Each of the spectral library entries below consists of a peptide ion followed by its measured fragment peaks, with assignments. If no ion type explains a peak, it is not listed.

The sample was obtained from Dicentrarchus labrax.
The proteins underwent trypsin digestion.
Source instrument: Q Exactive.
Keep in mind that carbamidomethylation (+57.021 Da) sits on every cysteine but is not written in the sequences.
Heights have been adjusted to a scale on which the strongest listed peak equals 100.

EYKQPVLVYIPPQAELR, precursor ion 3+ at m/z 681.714
m/z = 175.119 i = 10 assignment = y1
m/z = 288.203 i = 6 assignment = y2
m/z = 310.212 i = 7 assignment = int. PVL
m/z = 357.199 i = 4 assignment = y6 2+
m/z = 405.727 i = 21 assignment = y7 2+
m/z = 488.280 i = 4 assignment = y4
m/z = 523.251 i = 3 assignment = int. PPQAE
m/z = 713.394 i = 21 assignment = y6
m/z = 727.376 i = 4 assignment = b6-H2O
m/z = 793.423 i = 3 assignment = y7-NH3
m/z = 810.446 i = 100 assignment = y7
m/z = 840.467 i = 6 assignment = b7-H2O
m/z = 858.470 i = 7 assignment = b7
m/z = 923.531 i = 8 assignment = y8
m/z = 939.526 i = 4 assignment = b8-H2O
m/z = 957.540 i = 7 assignment = b8
m/z = 1086.596 i = 6 assignment = y9
ID confidence: almost certain, 98%

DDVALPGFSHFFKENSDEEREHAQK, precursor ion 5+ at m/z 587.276
m/z = 203.066 i = 82 assignment = a2
m/z = 231.061 i = 100 assignment = b2
m/z = 257.160 i = 18 assignment = y2-H2O
m/z = 258.144 i = 36 assignment = y2-NH3
m/z = 275.171 i = 16 assignment = y2
m/z = 284.197 i = 65 assignment = int. VAL
m/z = 286.139 i = 11 assignment = int. DVA
m/z = 302.134 i = 21 assignment = a3
m/z = 302.150 i = 12 assignment = int. PGF
m/z = 312.118 i = 13 assignment = b3-H2O
m/z = 330.129 i = 64 assignment = b3
m/z = 346.208 i = 26 assignment = y3
m/z = 372.166 i = 19 assignment = int. FSH
m/z = 389.182 i = 12 assignment = int. PGFS
m/z = 401.166 i = 33 assignment = b4
m/z = 449.231 i = 15 assignment = y7 2+
m/z = 483.265 i = 9 assignment = y4
m/z = 519.233 i = 12 assignment = int. FSHF
m/z = 526.241 i = 44 assignment = int. PGFSH
m/z = 673.308 i = 24 assignment = int. PGFSHF
m/z = 768.408 i = 12 assignment = y6
m/z = 774.687 i = 22 assignment = y19 3+
m/z = 800.370 i = 16 assignment = y13 2+
m/z = 807.037 i = 49 assignment = y20 3+
m/z = 873.905 i = 15 assignment = y14 2+
m/z = 874.403 i = 23 assignment = y14 2+ isotope
m/z = 947.435 i = 20 assignment = y15 2+
m/z = 1059.482 i = 12 assignment = y17 2+
ID confidence: almost certain, 99%

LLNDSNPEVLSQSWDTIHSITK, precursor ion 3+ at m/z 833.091
m/z = 183.113 i = 8 assignment = int. LS-H2O
m/z = 197.128 i = 7 assignment = int. TI-H2O
m/z = 199.108 i = 8 assignment = int. PE-CO
m/z = 199.180 i = 100 assignment = a2
m/z = 201.123 i = 12 assignment = int. LS
m/z = 202.082 i = 7 assignment = int. SN
m/z = 212.103 i = 5 assignment = int. NP
m/z = 213.159 i = 4 assignment = int. VL
m/z = 215.139 i = 22 assignment = int. TI
m/z = 216.098 i = 5 assignment = int. SQ
m/z = 225.098 i = 5 assignment = int. HS
m/z = 227.102 i = 39 assignment = int. PE
m/z = 227.175 i = 35 assignment = b2
m/z = 228.134 i = 5 assignment = int. LN
m/z = 230.077 i = 25 assignment = int. ND
m/z = 248.161 i = 15 assignment = y2
m/z = 299.099 i = 10 assignment = int. NDS-H2O
m/z = 317.110 i = 12 assignment = int. NDS
m/z = 326.171 i = 49 assignment = int. PEV
m/z = 341.145 i = 6 assignment = int. NPE
m/z = 341.219 i = 10 assignment = b3
m/z = 343.161 i = 6 assignment = int. LND
m/z = 361.243 i = 5 assignment = y3
m/z = 428.179 i = 4 assignment = int. SNPE
m/z = 431.151 i = 7 assignment = int. NDSN
m/z = 439.227 i = 5 assignment = int. TIHS
m/z = 439.255 i = 15 assignment = int. PEVL
m/z = 440.215 i = 6 assignment = int. NPEV
m/z = 448.276 i = 22 assignment = y4
m/z = 456.245 i = 7 assignment = b4
m/z = 526.289 i = 6 assignment = int. PEVLS
m/z = 543.277 i = 6 assignment = b5
m/z = 585.336 i = 43 assignment = y5
m/z = 640.291 i = 5 assignment = b6-NH3
m/z = 649.329 i = 5 assignment = y11-H2O 2+
m/z = 657.319 i = 9 assignment = b6
m/z = 698.419 i = 8 assignment = y6
m/z = 799.466 i = 16 assignment = y7
m/z = 807.931 i = 4 assignment = y14 2+
m/z = 808.428 i = 5 assignment = y14 2+ isotope
m/z = 866.391 i = 5 assignment = b8-NH3
m/z = 911.973 i = 4 assignment = y16-H2O 2+
m/z = 914.495 i = 22 assignment = y8
m/z = 920.975 i = 32 assignment = y16 2+
m/z = 1021.511 i = 5 assignment = y18 2+
m/z = 1100.576 i = 23 assignment = y9
m/z = 1187.603 i = 31 assignment = y10
m/z = 1298.638 i = 9 assignment = y11-NH3
m/z = 1315.667 i = 7 assignment = y11
m/z = 1316.667 i = 9 assignment = y11 isotope
m/z = 1402.695 i = 52 assignment = y12
m/z = 1497.771 i = 4 assignment = y13-H2O
m/z = 1515.781 i = 43 assignment = y13
m/z = 1614.840 i = 11 assignment = y14
m/z = 1840.943 i = 7 assignment = y16
m/z = 1841.936 i = 11 assignment = y16 isotope
ID confidence: almost certain, 99%

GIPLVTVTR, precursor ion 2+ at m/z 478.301
m/z = 70.066 i = 42 assignment = immonium P
m/z = 72.082 i = 17 assignment = immonium V
m/z = 74.061 i = 3 assignment = immonium T
m/z = 86.097 i = 100 assignment = immonium L/I
m/z = 143.118 i = 19 assignment = a2
m/z = 171.113 i = 3 assignment = b2
m/z = 175.119 i = 9 assignment = y1
m/z = 183.149 i = 30 assignment = int. IP-CO
m/z = 201.124 i = 3 assignment = int. VT
m/z = 211.144 i = 24 assignment = int. IP
m/z = 259.140 i = 2 assignment = y2-NH3
m/z = 276.166 i = 2 assignment = y2
m/z = 310.212 i = 5 assignment = int. PLV
m/z = 375.235 i = 4 assignment = y3
m/z = 393.248 i = 15 assignment = y7 2+
m/z = 476.283 i = 18 assignment = y4
m/z = 575.351 i = 30 assignment = y5
m/z = 688.435 i = 9 assignment = y6
m/z = 785.488 i = 7 assignment = y7
ID confidence: almost certain, 99%

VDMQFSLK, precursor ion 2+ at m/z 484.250
m/z = 72.081 i = 100 assignment = immonium V
m/z = 84.045 i = 4 assignment = immonium Q-NH3
m/z = 84.081 i = 6 assignment = immonium K-NH3
m/z = 86.097 i = 55 assignment = immonium L/I
m/z = 88.040 i = 2 assignment = immonium D
m/z = 101.071 i = 5 assignment = immonium Q
m/z = 104.053 i = 18 assignment = immonium M
m/z = 120.081 i = 15 assignment = immonium F
m/z = 129.102 i = 8 assignment = y1-H2O
m/z = 130.086 i = 6 assignment = y1-NH3
m/z = 147.113 i = 12 assignment = y1
m/z = 187.108 i = 18 assignment = a2
m/z = 215.103 i = 13 assignment = b2
m/z = 219.080 i = 2 assignment = int. DM-CO
m/z = 235.108 i = 1 assignment = int. FS
m/z = 247.075 i = 2 assignment = int. DM
m/z = 260.106 i = 6 assignment = int. MQ
m/z = 260.197 i = 8 assignment = y2
m/z = 276.134 i = 1 assignment = int. QF
m/z = 345.156 i = 2 assignment = int. QFS-H2O
m/z = 347.229 i = 9 assignment = y3
m/z = 363.166 i = 1 assignment = int. QFS
m/z = 375.133 i = 5 assignment = int. DMQ
m/z = 407.177 i = 1 assignment = int. MQF
m/z = 494.207 i = 2 assignment = int. MQFS
m/z = 494.297 i = 10 assignment = y4
m/z = 522.202 i = 2 assignment = int. DMQF
m/z = 604.344 i = 1 assignment = y5-H2O
m/z = 605.327 i = 3 assignment = y5-NH3
m/z = 622.356 i = 4 assignment = y5
m/z = 753.395 i = 6 assignment = y6
m/z = 868.422 i = 5 assignment = y7
ID confidence: almost certain, 99%

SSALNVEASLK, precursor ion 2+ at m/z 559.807
m/z = 84.045 i = 15 assignment = immonium E-H2O
m/z = 84.082 i = 20 assignment = immonium K-NH3
m/z = 86.097 i = 100 assignment = immonium L/I
m/z = 87.056 i = 4 assignment = immonium N
m/z = 102.056 i = 11 assignment = immonium E
m/z = 129.102 i = 37 assignment = y1-H2O
m/z = 130.087 i = 10 assignment = y1-NH3
m/z = 147.076 i = 21 assignment = a2
m/z = 147.113 i = 25 assignment = y1
m/z = 157.061 i = 33 assignment = b2-H2O
m/z = 157.134 i = 32 assignment = int. AL-CO
m/z = 173.129 i = 10 assignment = int. SL-CO
m/z = 175.072 i = 21 assignment = b2
m/z = 185.129 i = 5 assignment = int. AL
m/z = 186.124 i = 6 assignment = int. NV-CO
m/z = 201.123 i = 18 assignment = int. SL
m/z = 214.119 i = 6 assignment = int. NV
m/z = 228.098 i = 66 assignment = b3-H2O
m/z = 228.135 i = 8 assignment = int. LN
m/z = 229.119 i = 7 assignment = int. VE
m/z = 246.108 i = 40 assignment = b3
m/z = 260.197 i = 9 assignment = y2
m/z = 288.118 i = 4 assignment = int. EAS
m/z = 299.170 i = 5 assignment = int. ALN
m/z = 300.155 i = 4 assignment = int. VEA
m/z = 331.198 i = 6 assignment = a4
m/z = 343.162 i = 4 assignment = int. NVE
m/z = 347.229 i = 30 assignment = y3
m/z = 359.192 i = 4 assignment = b4
m/z = 414.199 i = 7 assignment = int. NVEA
m/z = 418.265 i = 19 assignment = y4
m/z = 529.299 i = 5 assignment = y5-H2O
m/z = 547.311 i = 26 assignment = y5
m/z = 646.376 i = 19 assignment = y6
m/z = 743.392 i = 9 assignment = y7-NH3
m/z = 760.420 i = 51 assignment = y7
m/z = 873.506 i = 18 assignment = y8
m/z = 944.535 i = 6 assignment = y9
ID confidence: almost certain, 99%